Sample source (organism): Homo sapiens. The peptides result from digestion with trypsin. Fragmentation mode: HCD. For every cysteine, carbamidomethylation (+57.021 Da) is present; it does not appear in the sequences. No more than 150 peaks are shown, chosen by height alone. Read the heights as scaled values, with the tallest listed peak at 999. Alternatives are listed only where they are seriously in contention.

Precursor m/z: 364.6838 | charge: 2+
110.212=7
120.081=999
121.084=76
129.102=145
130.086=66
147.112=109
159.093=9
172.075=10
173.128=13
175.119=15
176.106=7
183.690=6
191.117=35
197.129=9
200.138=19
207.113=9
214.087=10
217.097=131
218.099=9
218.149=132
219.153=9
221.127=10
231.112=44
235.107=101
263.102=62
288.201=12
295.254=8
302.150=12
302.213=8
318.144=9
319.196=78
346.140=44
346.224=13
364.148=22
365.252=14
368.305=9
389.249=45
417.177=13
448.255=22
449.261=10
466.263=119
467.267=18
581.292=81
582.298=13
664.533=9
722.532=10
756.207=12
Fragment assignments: 120.081: imm. F, 121.084: imm. F+i, 129.102: y1-H2O, 130.086: y1-NH3, 147.112: y1, 200.138: y2-H2O, 218.149: y2, 219.153: y2+i, 235.107: a2, 263.102: b2, 319.196: y3, 346.140: int DFT-H2O, 364.148: int DFT, 448.255: y4-H2O, 449.261: y4-H2O+i, 466.263: y4, 467.267: y4+i, 581.292: y5, 582.298: y5+i
Top hit: FDFTAK (99%)
PTMs: none
Calculated monoisotopic mass: 727.3541 Da
Matched intensity: 81%
Backbone bonds with an ion: 5 of 5
Protein's organism: Homo sapiens
Neutral mass: 727.353 Da
Residues the ladder does not order: none